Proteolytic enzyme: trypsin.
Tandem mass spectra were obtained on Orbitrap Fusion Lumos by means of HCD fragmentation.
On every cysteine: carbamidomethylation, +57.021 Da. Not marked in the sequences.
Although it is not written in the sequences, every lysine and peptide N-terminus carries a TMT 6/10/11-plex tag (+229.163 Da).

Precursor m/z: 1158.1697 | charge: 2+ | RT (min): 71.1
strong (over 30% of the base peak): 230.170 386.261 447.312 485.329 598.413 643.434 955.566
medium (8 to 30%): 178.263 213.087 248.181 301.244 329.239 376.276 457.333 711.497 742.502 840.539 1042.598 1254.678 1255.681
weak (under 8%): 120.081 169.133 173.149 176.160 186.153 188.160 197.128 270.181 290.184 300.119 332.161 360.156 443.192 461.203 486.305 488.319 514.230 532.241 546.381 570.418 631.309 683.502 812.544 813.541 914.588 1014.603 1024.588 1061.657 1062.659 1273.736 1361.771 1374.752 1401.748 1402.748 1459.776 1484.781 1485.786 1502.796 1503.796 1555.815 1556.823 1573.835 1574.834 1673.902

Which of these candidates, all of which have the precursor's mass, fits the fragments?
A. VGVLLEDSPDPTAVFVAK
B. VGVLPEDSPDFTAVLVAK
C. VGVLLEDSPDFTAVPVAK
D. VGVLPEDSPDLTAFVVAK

The answer is C, VGVLLEDSPDFTAVPVAK. Matching b and y ions: 14 for A, 7 for B, 21 for C and 7 for D.

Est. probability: 99%
Peak annotations: 120.08 imm(F) | 169.13 VP-CO internal | 197.13 VP internal | 213.09 PD internal | 230.17 tag ion | 270.18 GVL internal | 300.12 DSP internal | 301.24 a1 | 329.24 b1 | 360.16 PDF internal | 376.28 y1 | 386.26 b2 | 447.31 y2 | 457.33 a3 | 461.20 PDFT internal | 485.33 b3 | 532.24 PDFTA internal | 546.38 y3 | 570.42 a4 | 598.41 b4 | 631.31 PDFTAV internal | 643.43 y4 | 683.50 a5 | 711.50 b5 | 742.50 y5 | 812.54 a6 | 813.54 y6 | 840.54 b6 | 914.59 y7 | 955.57 b7 | 1014.60 a8 | 1024.59 b8-H2O | 1042.60 b8 | 1061.66 y8 | 1254.68 b10 | 1255.68 b10 isotope | 1273.74 y10 | 1401.75 b11 | 1402.75 b11 isotope | 1484.78 b12-H2O | 1502.80 b12 | 1503.80 b12 isotope | 1555.82 b13-H2O | 1556.82 b13-H2O isotope | 1573.84 b13